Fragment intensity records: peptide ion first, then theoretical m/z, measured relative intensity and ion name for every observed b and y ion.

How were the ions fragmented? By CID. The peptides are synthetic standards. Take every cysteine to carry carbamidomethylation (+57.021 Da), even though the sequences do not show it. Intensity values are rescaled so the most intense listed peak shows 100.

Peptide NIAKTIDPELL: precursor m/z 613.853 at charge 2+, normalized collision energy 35
228.134 11% (b2+)
245.186 6% (y2+)
299.171 4% (b3+)
427.266 5% (b4+)
471.281 25% (y4+)
491.764 13% (b9++)
500.290 5% (y9++)
528.314 4% (b5+)
548.306 100% (b10++)
556.832 4% (y10++)
586.308 26% (y5+)
641.398 25% (b6+)
699.392 1% (y6+)
756.425 29% (b7+)
800.440 4% (y7+)
853.478 1% (b8+)
928.535 6% (y8+)
982.520 33% (b9+)
999.572 39% (y9+)
1095.604 4% (b10+)

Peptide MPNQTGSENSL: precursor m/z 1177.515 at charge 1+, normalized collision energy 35
343.143 1% (b3+)
462.219 3% (y4+)
471.202 24% (b4+)
549.251 7% (y5+)
572.250 43% (b5+)
606.273 12% (y6+)
629.271 14% (b6+)
707.321 36% (y7+)
716.303 12% (b7+)
835.379 33% (y8+)
845.346 66% (b8+)
949.422 67% (y9+)
959.389 79% (b9+)
1046.421 100% (b10+)

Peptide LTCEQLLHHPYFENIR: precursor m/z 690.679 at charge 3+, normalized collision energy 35
215.139 4% (b2+)
288.203 2% (y2+)
375.170 2% (b3+)
402.246 4% (y3+)
421.214 2% (y6++)
469.740 47% (y7++)
498.253 2% (b8++)
504.212 3% (b4+)
531.289 6% (y4+)
538.270 19% (y8++)
566.782 5% (b9++)
606.799 19% (y9++)
632.271 5% (b5+)
663.341 42% (y10++)
678.357 24% (y5+)
719.883 15% (y11++)
745.355 3% (b6+)
770.374 3% (b12++)
783.912 19% (y12++)
834.896 5% (b13++)
841.420 9% (y6+)
848.434 39% (y13++)
858.439 4% (b7+)
891.917 3% (b14++)
928.449 100% (y14++)
938.473 38% (y7+)
948.459 8% (b15++)
978.973 11% (y15++)
995.498 10% (b8+)
1075.532 7% (y8+)
1132.557 18% (b9+)
1212.591 2% (y9+)

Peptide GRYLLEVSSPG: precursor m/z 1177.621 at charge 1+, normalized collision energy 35
377.193 1% (b3+)
490.277 5% (b4+)
575.267 8% (y6+)
603.361 15% (b5+)
732.404 100% (b6+)
831.472 17% (b7+)
918.504 19% (b8+)
1005.536 54% (b9+)
1102.589 17% (b10+)
1120.600 16% (y10+)

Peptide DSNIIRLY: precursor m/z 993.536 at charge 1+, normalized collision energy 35
317.109 1% (b3+)
430.193 4% (b4+)
451.266 1% (y3+)
543.277 2% (b5+)
564.350 1% (y4+)
677.434 2% (y5+)
699.378 18% (b6+)
791.477 2% (y6+)
812.462 7% (b7+)
878.509 100% (y7+)

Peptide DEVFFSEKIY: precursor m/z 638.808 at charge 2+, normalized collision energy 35
182.081 7% (y1+)
245.077 12% (b2+)
295.165 8% (y2+)
344.145 14% (b3+)
423.260 5% (y3+)
491.214 30% (b4+)
516.774 3% (y8++)
548.271 21% (b9++)
552.303 4% (y4+)
725.314 3% (b6+)
786.403 18% (y6+)
854.357 7% (b7+)
933.472 20% (y7+)
982.452 41% (b8+)
1032.540 4% (y8+)
1095.536 100% (b9+)

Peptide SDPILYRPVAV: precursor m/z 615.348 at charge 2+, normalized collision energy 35
300.119 2% (b3+)
385.245 15% (y4+)
413.203 7% (b4+)
514.319 100% (y9++)
521.290 1% (b9++)
526.287 23% (b5+)
541.346 13% (y5+)
556.809 18% (b10++)
689.350 9% (b6+)
704.409 32% (y6+)
817.493 19% (y7+)
845.452 18% (b7+)
930.577 2% (y8+)
1027.630 2% (y9+)
1041.573 4% (b9+)
1112.610 2% (b10+)

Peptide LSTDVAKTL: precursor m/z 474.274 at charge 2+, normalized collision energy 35
201.123 34% (b2+)
233.150 34% (y2+)
323.692 3% (y6++)
361.245 28% (y3+)
374.216 25% (y7++)
408.727 9% (b8++)
417.198 22% (b4+)
432.282 72% (y4+)
516.266 31% (b5+)
531.350 44% (y5+)
587.304 19% (b6+)
646.377 41% (y6+)
715.398 38% (b7+)
747.425 100% (y7+)
816.446 41% (b8+)
834.457 22% (y8+)